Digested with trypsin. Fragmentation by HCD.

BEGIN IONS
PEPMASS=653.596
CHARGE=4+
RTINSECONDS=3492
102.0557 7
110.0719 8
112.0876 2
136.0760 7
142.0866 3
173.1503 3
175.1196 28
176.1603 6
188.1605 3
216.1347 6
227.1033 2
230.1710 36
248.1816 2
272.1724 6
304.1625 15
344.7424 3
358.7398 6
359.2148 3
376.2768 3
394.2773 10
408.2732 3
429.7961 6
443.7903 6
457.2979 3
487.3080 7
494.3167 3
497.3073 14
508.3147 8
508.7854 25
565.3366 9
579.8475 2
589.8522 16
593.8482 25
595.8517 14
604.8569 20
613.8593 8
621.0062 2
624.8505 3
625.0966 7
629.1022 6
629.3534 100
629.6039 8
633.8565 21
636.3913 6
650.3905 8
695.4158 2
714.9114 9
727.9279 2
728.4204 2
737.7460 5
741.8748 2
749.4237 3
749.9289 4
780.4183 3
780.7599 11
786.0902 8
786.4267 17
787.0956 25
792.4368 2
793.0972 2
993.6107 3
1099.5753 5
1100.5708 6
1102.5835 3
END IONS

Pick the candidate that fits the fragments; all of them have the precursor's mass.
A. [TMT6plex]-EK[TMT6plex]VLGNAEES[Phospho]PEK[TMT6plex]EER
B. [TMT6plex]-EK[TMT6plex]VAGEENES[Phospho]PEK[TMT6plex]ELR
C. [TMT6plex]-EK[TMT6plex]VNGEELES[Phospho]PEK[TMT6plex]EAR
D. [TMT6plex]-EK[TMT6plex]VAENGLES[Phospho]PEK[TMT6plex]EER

Select D ([TMT6plex]-EK[TMT6plex]VAENGLES[Phospho]PEK[TMT6plex]EER). Matched b and y fragment ions: 8 for A, 5 for B, 4 for C and 12 for D.

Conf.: 0.99
Fragment ions:
whole tag	230.17
y1	175.12
y6++	508.79
b7++	593.85
y2	304.16
b9++	714.91
b6++	565.34
b5++	508.31
b8++	650.39
imm. E	102.06
b2++	358.74
b4++	443.79
prec-H3PO4++++	629.10
b10-H3PO4++ iso1	749.93
b1	359.21
b3++	408.27
b10-H3PO4++	749.42
imm. R-NH3	112.09